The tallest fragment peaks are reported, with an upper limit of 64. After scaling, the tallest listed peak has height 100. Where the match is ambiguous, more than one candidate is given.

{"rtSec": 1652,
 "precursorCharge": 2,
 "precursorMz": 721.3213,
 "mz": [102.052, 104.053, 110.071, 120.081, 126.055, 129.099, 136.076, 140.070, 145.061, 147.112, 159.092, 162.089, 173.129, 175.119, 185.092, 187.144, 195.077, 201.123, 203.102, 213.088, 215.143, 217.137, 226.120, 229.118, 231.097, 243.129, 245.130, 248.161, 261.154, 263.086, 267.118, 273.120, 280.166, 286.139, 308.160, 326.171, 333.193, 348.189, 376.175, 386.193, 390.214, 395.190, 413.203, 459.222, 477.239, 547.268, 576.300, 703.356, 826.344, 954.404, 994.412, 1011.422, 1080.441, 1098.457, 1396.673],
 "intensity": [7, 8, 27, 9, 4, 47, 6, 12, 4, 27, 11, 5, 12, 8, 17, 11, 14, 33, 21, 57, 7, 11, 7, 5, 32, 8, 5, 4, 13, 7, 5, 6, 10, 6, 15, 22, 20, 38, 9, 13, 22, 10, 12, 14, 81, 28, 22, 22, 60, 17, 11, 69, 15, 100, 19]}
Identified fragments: {"y1+ +K": 147.112, "y2+ +N": 261.154, "y3+ +S": 348.189, "y5+ +VE": 576.300, "y7+ +C[Methylthio]T": 826.344, "y8+ +Q": 954.404, "y9+ +G": 1011.422, "y10+ +S": 1098.457, "b2+ +ET": 231.097, "y4-H2O+": 459.222, "y10-H2O+": 1080.441, "b2-H2O+": 213.088, "b3-H2O+": 326.171, "b4-H2O+": 413.203, "a2+": 203.102, "SG internal": 145.061, "LS-CO internal": 173.129, "LS internal": 201.123, "VE internal": 229.118, "SGQ internal": 273.120}
Proposed sequence: ETLSGQC[Methylthio]TVESNK
Reliability: 99%
Modifications: methylthio (MMTS) blocking on C7
Monoisotopic mass: 1440.6225 Da
Precursor mass error: +3.9 ppm
Share of listed intensity explained: 54%
Backbone bonds with an ion: 9 of 12
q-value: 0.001
Residues the ladder does not order: E1-T2, C7-T8, V9-E10

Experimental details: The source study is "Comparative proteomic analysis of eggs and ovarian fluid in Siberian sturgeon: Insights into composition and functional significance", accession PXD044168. This one is from Acipenser baerii. The proteins had been digested by trypsin. These spectra were measured on Orbitrap Exploris 480.